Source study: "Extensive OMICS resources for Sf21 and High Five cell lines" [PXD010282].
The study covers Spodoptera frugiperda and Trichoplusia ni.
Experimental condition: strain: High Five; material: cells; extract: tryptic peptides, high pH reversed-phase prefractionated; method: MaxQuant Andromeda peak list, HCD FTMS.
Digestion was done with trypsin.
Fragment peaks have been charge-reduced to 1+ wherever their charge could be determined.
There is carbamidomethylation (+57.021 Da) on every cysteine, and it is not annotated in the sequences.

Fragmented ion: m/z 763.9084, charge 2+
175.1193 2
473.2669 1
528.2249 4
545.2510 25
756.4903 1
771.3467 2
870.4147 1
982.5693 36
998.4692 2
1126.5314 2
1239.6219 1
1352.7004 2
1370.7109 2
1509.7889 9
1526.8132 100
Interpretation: RAMADPEVQQILR
Posterior probability: 0.99
Precursor mass error: -0.8 ppm
Bonds covered: 8 of 12
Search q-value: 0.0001
Neutral mass: 1525.802 Da
Order taken from the database: A2-D5, P6-E7
Peak identities: y1 (175.1193), b5-NH3 (528.2249), b5 (545.2510), b7 (771.3467), b8 (870.4147), y8 (982.5693), b9 (998.4692), b10 (1126.5314), b11 (1239.6219), b12 (1352.7004), y12 (1370.7109), parent (1526.8132)